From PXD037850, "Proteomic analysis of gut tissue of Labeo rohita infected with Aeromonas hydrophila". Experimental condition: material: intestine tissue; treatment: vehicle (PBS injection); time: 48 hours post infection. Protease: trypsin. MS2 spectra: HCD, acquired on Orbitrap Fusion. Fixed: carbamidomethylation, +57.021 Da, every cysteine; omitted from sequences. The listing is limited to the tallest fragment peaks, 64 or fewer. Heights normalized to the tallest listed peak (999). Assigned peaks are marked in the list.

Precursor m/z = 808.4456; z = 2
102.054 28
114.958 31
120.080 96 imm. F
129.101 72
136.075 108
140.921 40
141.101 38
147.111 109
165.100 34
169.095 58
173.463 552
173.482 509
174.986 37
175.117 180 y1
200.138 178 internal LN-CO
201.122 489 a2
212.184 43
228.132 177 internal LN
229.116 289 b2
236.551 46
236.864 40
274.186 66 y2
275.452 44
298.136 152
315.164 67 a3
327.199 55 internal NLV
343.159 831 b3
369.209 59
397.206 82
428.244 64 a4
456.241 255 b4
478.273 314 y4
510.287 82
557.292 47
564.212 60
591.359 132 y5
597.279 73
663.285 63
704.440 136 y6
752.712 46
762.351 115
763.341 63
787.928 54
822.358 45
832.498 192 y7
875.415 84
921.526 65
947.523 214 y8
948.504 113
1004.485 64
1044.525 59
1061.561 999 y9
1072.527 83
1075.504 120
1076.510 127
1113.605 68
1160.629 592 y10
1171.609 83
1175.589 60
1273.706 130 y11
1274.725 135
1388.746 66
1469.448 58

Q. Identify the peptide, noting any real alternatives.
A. DLNLVNDQLLGFVR 0.99

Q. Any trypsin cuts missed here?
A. Count: 0.